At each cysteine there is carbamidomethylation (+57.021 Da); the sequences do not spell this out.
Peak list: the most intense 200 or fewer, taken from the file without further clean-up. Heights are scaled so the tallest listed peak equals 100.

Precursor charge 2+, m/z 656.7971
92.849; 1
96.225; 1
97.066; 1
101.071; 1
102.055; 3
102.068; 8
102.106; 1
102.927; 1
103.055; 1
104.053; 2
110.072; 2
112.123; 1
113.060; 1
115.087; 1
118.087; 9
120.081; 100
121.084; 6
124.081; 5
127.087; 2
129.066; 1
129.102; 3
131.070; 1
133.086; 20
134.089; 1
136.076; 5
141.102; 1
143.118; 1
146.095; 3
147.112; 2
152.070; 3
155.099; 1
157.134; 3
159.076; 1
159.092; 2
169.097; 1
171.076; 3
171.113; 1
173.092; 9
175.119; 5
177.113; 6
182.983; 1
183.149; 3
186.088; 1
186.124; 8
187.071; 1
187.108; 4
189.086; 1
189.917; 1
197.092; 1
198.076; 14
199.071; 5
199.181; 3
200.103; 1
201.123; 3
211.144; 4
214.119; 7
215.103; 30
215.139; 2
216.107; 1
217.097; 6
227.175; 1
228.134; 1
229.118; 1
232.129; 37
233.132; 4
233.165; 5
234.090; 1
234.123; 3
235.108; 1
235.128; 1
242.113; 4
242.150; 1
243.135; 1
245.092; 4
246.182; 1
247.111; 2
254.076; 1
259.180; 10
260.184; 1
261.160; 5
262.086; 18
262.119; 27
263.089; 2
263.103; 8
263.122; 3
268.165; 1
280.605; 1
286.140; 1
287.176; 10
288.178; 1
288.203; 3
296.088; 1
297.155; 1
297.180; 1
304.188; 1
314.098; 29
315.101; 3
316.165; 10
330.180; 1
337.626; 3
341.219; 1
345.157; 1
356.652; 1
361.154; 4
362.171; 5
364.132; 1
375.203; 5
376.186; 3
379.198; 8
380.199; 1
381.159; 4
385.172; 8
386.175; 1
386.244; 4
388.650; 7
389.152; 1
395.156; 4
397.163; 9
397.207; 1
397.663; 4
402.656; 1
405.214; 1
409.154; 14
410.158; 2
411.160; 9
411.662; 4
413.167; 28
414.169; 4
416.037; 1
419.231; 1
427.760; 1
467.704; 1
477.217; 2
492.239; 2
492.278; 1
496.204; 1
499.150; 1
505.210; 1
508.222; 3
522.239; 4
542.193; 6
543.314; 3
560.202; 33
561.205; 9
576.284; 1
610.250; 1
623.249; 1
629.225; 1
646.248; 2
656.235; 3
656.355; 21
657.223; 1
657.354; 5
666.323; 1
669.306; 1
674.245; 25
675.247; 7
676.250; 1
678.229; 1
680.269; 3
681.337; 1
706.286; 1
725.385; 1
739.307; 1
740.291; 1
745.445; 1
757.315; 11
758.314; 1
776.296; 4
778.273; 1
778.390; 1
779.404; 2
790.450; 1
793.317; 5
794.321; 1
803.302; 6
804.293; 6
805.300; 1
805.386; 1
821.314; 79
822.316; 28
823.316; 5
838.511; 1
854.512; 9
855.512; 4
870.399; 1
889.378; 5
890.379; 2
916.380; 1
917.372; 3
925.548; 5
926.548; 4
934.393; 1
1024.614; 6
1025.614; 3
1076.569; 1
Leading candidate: [Delta:H(2)C(2)]-DGDVM[Oxidation]NFLFNV 0.80
Precursor neutral mass: 1311.580 Da
Matched peaks:
M immonium: 104.05
y1: 118.09
F immonium: 120.08
F immonium M+1: 121.08
a2: 171.08
b2: 199.07
y2-H2O: 214.12
y2-NH3: 215.10
y2-NH3 M+1: 216.11
y2: 232.13
y2 M+1: 233.13
int(FL-CO): 233.17
int(M[Oxidation]N-CO): 234.09
int(NF-CO): 234.12
int(NF-CO) M+1: 235.13
int(VM[Oxidation]): 247.11
int(FL): 261.16
int(M[Oxidation]N): 262.09
int(NF): 262.12
int(M[Oxidation]N) M+1: 263.09
int(NF) M+1: 263.12
b3-H2O: 296.09
b3: 314.10
b3 M+1: 315.10
int(VM[Oxidation]N): 361.15
y3-NH3: 362.17
int(NFL): 375.20
y3: 379.20
y3 M+1: 380.20
a4: 385.17
a4 M+1: 386.18
b4-H2O: 395.16
int(M[Oxidation]NF): 409.15
int(M[Oxidation]NF) M+1: 410.16
b4: 413.17
b4 M+1: 414.17
y4: 492.28
b5-CH4SO: 496.20
int(VM[Oxidation]NF): 508.22
int(M[Oxidation]NFL): 522.24
b5-H2O: 542.19
b5: 560.20
b5 M+1: 561.21
b6-CH4SO: 610.25
a6: 646.25
b6: 674.25
b6 M+1: 675.25
b6 M+2: 676.25
b7-CH4SO: 757.32
b7-CH4SO M+1: 758.31
a7: 793.32
a7 M+1: 794.32
b7-H2O: 803.30
b7-NH3: 804.29
b7-NH3 M+1: 805.30
b7: 821.31
b7 M+1: 822.32
b7 M+2: 823.32
b8-CH4SO: 870.40
b8-H2O: 916.38
b8-NH3: 917.37
b8: 934.39

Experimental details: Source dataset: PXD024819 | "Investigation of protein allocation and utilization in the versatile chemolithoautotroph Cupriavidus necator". Sampled organism(s): Cupriavidus necator H16. The sample: strain: H16 (DSM 428); genome: GCA_000009285.2; material: whole cells; setting: chemostat steady state; medium: minimal medium, ammonium limitation (fructose carbon source); dilution rate: 0.25 per hour. Proteins were digested with trypsin. Acquired on Q Exactive HF with HCD.